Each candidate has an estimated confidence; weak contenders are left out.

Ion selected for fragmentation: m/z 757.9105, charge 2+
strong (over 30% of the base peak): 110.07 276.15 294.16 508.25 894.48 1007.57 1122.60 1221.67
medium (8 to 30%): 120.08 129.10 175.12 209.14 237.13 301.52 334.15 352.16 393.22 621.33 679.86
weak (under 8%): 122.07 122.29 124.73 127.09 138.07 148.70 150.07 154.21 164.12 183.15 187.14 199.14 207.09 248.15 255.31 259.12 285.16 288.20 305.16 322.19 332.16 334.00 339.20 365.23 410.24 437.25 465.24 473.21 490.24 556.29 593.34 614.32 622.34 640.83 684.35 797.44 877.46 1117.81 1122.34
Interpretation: GVHVDIPLQAYFR
How sure: 0.99
Also possible: none in contention
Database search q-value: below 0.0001; Source protein: Fe-S cluster assembly protein SufB (sufB, A0ABY6I3C7); Residues: 199-211; Taxon: Streptomyces peucetius; Observed mass: 1513.806 Da
Marked peaks:
  110.07 Imm-H
  120.08 Imm-F
  129.10 a2
  175.12 y1
  209.14 internal-VH-CO
  237.13 internal-VH
  276.15 b3-H2O
  294.16 b3
  305.16 y2-NH3
  322.19 y2
  339.20 internal-PLQ
  352.16 internal-HVD
  365.23 a4
  393.22 b4
  465.24 internal-HVDI
  490.24 b5-H2O
  508.25 b5
  556.29 y4
  593.34 a6
  621.33 b6
  679.86 y11++
  684.35 y5
  797.44 y6
  877.46 y7-NH3
  894.48 y7
  1007.57 y8
  1122.60 y9
  1221.67 y10

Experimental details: Taxonomy: Streptomyces peucetius subsp. caesius. For digestion, trypsin was used. Data were collected with HCD fragmentation on Q Exactive HF.